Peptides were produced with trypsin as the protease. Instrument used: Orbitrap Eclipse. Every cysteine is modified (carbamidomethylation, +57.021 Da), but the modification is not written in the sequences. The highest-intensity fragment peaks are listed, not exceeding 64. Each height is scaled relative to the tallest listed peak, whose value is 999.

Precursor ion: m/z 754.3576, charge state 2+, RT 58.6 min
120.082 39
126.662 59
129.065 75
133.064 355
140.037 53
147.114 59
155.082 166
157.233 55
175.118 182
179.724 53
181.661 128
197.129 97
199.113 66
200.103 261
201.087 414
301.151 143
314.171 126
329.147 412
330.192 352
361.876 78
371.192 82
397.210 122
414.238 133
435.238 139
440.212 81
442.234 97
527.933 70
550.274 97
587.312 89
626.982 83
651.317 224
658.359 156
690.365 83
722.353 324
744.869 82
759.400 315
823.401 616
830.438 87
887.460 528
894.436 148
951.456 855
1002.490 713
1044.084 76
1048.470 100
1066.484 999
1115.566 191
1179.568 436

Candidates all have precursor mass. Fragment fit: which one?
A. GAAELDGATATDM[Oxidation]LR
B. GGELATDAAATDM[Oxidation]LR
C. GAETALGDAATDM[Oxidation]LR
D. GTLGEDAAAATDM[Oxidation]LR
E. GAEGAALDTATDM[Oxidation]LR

Candidate A: GAAELDGATATDM[Oxidation]LR. Ion matches (b and y): 14 for A, 5 for B, 6 for C, 5 for D and 7 for E.

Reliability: almost certain, 99%
Assigned peaks: 175.118 (y1), 435.238 (y3), 550.274 (y4), 651.317 (y5), 722.353 (y6), 823.401 (y7), 894.436 (y8), 951.456 (y9), 1066.484 (y10), 1179.568 (y11), 129.065 (b2), 200.103 (b3), 329.147 (b4), 442.234 (b5), 587.312 (y5-64), 759.400 (y7-64), 830.438 (y8-64), 887.460 (y9-64), 1002.490 (y10-64), 1048.470 (y10-18), 1115.566 (y11-64), 301.151 (a4), 414.238 (a5), 201.087 (internal AE), 314.171 (internal AEL)